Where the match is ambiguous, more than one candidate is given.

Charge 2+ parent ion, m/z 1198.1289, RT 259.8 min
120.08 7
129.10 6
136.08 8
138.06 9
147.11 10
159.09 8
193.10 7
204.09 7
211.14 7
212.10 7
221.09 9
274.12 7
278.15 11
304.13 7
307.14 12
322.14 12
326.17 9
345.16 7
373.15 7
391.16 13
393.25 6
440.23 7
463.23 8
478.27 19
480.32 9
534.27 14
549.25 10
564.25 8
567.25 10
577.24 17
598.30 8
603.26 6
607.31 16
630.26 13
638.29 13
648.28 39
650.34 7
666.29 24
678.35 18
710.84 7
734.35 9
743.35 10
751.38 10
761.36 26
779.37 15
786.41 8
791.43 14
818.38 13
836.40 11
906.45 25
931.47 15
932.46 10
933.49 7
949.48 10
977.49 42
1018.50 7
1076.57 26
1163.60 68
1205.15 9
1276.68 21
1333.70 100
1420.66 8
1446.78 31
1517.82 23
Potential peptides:
1) [+42.0106]-LKGYTSWAIGLSVADLAESIMK	good
Chemical formula: C109H175N25O33S; From protein: L-lactate dehydrogenase A chain (LDHA, P00338); Taxon: Homo sapiens; Neutral mass: 2394.243 Da
Annotated peaks:
129.10 → y1-H2O+
136.08 → immonium Y
147.11 → y1+
159.09 → immonium W
193.10 → internal-GY-CO
221.09 → internal-GY
274.12 → internal-SW
278.15 → y2+
304.13 → internal-GYT-H2O
322.14 → internal-GYT
345.16 → internal-SWA
478.27 → y4+
607.31 → y5+
678.35 → y6+
791.43 → y7+
906.45 → y8+
931.47 → b8-H2O+
932.46 → b8-NH3+
949.48 → b8+
977.49 → y9+
1076.57 → y10+
1163.60 → y11+
1276.68 → y12+
1333.70 → y13+
1446.78 → y14+
1517.82 → y15+

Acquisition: The analysed material came from Homo sapiens. Experimental condition: material: cell line; strain: PEO1. The proteins were cleaved with trypsin. Method used for fragmentation: HCD.